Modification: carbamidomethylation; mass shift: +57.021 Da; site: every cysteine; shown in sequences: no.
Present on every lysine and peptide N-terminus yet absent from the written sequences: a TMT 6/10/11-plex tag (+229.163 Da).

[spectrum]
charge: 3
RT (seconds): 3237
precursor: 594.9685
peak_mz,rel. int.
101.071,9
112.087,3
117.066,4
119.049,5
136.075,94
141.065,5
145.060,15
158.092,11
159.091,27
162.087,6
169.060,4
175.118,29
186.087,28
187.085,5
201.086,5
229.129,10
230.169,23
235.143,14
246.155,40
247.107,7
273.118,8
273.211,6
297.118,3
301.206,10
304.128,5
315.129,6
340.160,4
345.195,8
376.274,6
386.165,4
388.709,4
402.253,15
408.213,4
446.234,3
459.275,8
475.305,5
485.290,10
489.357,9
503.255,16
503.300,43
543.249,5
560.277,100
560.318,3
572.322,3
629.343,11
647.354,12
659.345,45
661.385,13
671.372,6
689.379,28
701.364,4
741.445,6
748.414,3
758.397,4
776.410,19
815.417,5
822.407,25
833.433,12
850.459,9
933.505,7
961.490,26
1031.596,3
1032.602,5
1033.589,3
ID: ATTWSGQYVGGAEAR
Probability: 99%
Could also be: none close
PTMs: only the fixed ones
Elemental formula: C75[13C]4H120N21[15N]O25
Theoretical neutral mass: 1781.8900 Da
Mass error: -3.5 ppm
Matched intensity: 81%
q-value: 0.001
From protein: Streptavidin (P22629)
Order not shown by the fragments: A12-E13
Peak annotations: 560.28 [y6], 136.08 [immonium Y], 659.35 [y7], 503.30 [b3], 246.16 [y2], 175.12 [y1], 689.38 [b4], 186.09 [internal GQ], 159.09 [immonium W], 961.49 [b7], 822.41 [y8], 230.17 [cleaved tag], 776.41 [b5], 503.26 [y5], 402.25 [b2], 145.06 [internal SG], 661.39 [a4], 833.43 [b6], 158.09 [y1-NH3], 485.29 [b3-H2O], 301.21 [b1], 229.13 [y2-NH3], 101.07 [immonium Q], 273.12 [internal SGQ], 273.21 [a1], 671.37 [b4-H2O], 315.13 [internal GGAE], 475.31 [a3], 201.09 [internal AE], 543.25 [y6-NH3], 815.42 [b6-H2O], 758.40 [b5-H2O], 117.07 [internal SG-CO], 446.23 [y4], 748.41 [a5], 112.09 [immonium R-NH3]

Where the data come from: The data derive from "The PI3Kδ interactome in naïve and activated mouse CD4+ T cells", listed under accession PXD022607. Source organism: Mus musculus. The sample was digested using trypsin. Data were collected with HCD fragmentation on Q Exactive Plus.